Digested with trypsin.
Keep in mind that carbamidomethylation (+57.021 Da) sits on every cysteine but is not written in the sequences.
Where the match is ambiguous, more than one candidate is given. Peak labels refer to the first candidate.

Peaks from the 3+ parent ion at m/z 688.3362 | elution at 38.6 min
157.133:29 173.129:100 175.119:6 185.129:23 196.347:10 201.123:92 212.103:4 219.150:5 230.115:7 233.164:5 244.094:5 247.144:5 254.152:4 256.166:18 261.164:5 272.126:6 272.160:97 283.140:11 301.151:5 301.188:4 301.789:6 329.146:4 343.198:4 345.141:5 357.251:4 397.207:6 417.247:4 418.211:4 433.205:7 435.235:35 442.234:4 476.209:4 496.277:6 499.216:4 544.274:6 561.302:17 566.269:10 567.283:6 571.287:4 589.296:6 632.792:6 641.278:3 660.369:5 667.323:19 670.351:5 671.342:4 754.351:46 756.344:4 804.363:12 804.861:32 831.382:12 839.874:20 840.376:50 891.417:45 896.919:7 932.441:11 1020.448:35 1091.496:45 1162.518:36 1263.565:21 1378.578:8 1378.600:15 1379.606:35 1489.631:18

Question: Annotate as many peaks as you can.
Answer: int(LA-CO) at 157.133, a2 at 173.129, y1 at 175.119, int(LA) at 185.129, b2 at 201.123, int(TQ-H2O) at 212.103, int(TQ) at 230.115, int(QD) at 244.094, b3-H2O at 254.152, int(AIA) at 256.166, int(AAE) at 272.126, b3 at 272.160, int(ATQ-H2O) at 283.140, int(ATQ) at 301.151, int(TQD) at 345.141, y3-NH3 at 418.211, y3 at 435.235, y4 at 566.269, y5 at 667.323, y6 at 754.351, y14^2 at 804.363, y15^2 at 839.874, y7 at 891.417, y8 at 1020.448, y9 at 1091.496, y10 at 1162.518, y11 at 1263.565, y12 at 1378.600, y13-NH3 at 1489.631

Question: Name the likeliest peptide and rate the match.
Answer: SLAIATQDTAAEHSTMPYR
Match confidence: 0.99

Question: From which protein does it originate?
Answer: non-specific serine/threonine protein kinase (SMACR_00346, A0A8S8ZB19), residues 258 to 276.